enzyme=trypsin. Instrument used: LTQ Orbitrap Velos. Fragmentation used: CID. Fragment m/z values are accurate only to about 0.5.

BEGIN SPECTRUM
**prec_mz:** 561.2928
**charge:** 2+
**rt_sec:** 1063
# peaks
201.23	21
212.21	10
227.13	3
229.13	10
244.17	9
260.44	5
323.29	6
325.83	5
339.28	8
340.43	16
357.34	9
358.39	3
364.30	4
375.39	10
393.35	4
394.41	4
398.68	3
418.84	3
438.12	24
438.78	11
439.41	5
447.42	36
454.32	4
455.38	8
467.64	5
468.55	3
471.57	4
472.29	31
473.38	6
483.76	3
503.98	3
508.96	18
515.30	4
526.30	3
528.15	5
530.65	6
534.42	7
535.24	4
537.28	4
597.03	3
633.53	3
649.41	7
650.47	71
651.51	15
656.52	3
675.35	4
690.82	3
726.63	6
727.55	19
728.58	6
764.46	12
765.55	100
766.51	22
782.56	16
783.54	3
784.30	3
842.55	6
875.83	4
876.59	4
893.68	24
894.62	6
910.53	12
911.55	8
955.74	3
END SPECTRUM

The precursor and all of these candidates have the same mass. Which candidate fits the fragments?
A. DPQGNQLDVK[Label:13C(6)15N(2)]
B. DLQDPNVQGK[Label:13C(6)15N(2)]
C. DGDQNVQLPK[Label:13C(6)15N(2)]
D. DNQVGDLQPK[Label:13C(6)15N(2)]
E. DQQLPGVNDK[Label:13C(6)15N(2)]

B: DLQDPNVQGK[Label:13C(6)15N(2)].

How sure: very strong, 99%
Peak labels:
| m/z | ion |
|---|---|
| 201.23 | a2 |
| 212.21 | y2 |
| 229.13 | b2 |
| 323.29 | y3-17 |
| 339.28 | b3-18 |
| 340.43 | y3 |
| 357.34 | b3 |
| 439.41 | y4 |
| 447.42 | y8^2 |
| 454.32 | b4-18 |
| 455.38 | b4-17 |
| 472.29 | b4 |
| 473.38 | b4 13C |
| 633.53 | y6-17 |
| 650.47 | y6 |
| 651.51 | y6 13C |
| 764.46 | b7-18 |
| 765.55 | y7 |
| 766.51 | y7 13C |
| 782.56 | b7 |
| 783.54 | b7 13C |
| 876.59 | y8-17 |
| 893.68 | y8 |
| 894.62 | y8 13C |
| 910.53 | b8 |
| 911.55 | b8 13C |